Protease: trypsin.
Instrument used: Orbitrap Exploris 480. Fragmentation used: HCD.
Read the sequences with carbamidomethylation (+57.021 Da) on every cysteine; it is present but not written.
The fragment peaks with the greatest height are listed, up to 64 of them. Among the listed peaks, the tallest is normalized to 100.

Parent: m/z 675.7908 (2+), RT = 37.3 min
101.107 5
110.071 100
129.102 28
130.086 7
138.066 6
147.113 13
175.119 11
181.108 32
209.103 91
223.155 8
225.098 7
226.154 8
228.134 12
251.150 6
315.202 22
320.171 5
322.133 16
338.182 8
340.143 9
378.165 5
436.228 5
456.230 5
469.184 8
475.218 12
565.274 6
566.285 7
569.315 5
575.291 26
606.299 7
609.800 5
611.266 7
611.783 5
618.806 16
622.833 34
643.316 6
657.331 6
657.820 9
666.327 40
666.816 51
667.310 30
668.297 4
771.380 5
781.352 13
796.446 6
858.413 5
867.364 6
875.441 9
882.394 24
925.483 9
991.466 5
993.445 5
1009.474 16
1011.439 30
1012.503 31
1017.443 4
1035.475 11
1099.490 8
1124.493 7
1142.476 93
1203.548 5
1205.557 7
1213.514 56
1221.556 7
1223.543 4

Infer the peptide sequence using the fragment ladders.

A precursor at m/z 675.7908 with charge 2+ means a neutral mass of 1349.567 Da.

y series, read from the C-terminus, beginning at water plus a proton (19.018):
y1 175.119: +156.101 = R
y3 436.228: +261.109 = tentatively F + N, order unknown
y4 565.274: +129.046 = E
y6 781.352: +216.078 = tentatively D + T, or E + S, order unknown
y7 882.394: +101.042 = T
y8 1011.439: +129.045 = E
y9 1142.476: +131.037 = M
y10 1213.514: +71.038 = A
Last y -> MH+ (whole peptide): 137.06 = H

Stepping through the b ions from the N-terminus, beginning from a proton (1.007):
b2 209.103: +208.096 = tentatively A + H, order unknown
b3 340.143: +131.040 = M
b4 469.184: +129.041 = E

So far the sequence reads HAMET(216.078 Da)E(261.109 Da)R, with masses in place of the unread parts.

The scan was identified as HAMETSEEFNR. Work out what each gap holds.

SE weighs 216.075, for the gap of 216.078.
FN weighs 261.111, for the gap of 261.109.
Calculated mass 1349.567 Da; observed 1349.567 Da.

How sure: 0.99
Ion assignments:
y(1) 175.119
y(3) 436.228
y(4) 565.274
y(6) 781.352
y(7) 882.394
y(8) 1011.439
y(9) 1142.476
y(10) 1213.514
b(2) 209.103
b(3) 340.143
b(4) 469.184
b(3)-H2O 322.133
a(2) 181.108
imm H 110.071